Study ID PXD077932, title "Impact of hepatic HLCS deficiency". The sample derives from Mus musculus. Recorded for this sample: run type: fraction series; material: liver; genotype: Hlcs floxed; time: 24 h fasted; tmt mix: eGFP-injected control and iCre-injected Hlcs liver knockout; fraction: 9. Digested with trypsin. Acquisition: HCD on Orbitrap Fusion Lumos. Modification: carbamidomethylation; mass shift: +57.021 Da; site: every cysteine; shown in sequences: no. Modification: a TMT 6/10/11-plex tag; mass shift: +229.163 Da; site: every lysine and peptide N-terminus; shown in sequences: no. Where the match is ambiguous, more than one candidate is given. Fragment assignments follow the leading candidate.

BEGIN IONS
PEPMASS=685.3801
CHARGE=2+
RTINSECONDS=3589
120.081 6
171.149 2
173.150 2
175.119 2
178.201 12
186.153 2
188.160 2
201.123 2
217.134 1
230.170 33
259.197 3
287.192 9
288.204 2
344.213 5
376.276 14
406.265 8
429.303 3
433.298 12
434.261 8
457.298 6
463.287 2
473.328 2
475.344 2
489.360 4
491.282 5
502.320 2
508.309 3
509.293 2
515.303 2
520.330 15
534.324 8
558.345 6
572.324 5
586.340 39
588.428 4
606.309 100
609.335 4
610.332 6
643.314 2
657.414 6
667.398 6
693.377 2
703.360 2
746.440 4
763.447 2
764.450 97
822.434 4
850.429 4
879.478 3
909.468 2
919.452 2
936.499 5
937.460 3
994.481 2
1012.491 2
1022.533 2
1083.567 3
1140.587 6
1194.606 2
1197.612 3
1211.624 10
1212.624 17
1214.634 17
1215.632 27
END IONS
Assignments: Imm-F = 120.081, intact tag = 230.170, a1 = 259.197, b1 = 287.192, y1 = 376.276, a2 = 406.265, y2 = 433.298, b2 = 434.261, a3 = 463.287, b3 = 491.282, y3-H2O = 502.320, y3 = 520.330, b4 = 606.309, y4 = 667.398, b5 = 703.360, y5-H2O = 746.440, y5 = 764.450, a6 = 822.434, b6 = 850.429, y6 = 879.478, a7 = 909.468, b7-H2O = 919.452, y7 = 936.499, b7 = 937.460, b8 = 994.481, y8 = 1083.567
Potential peptides:
- GFGDPFSGK - 99%
Modifications: only the fixed ones
Formula: C58[13C]8H98N12[15N]2O17
Error: +0.9 ppm
Matched intensity: 61%
Bonds covered: 8 of 8
Protein: Epidermal growth factor receptor substrate 15-like 1 (Eps15l1, Q60902)
Organism: Mus musculus
Observed mass: 1368.746 Da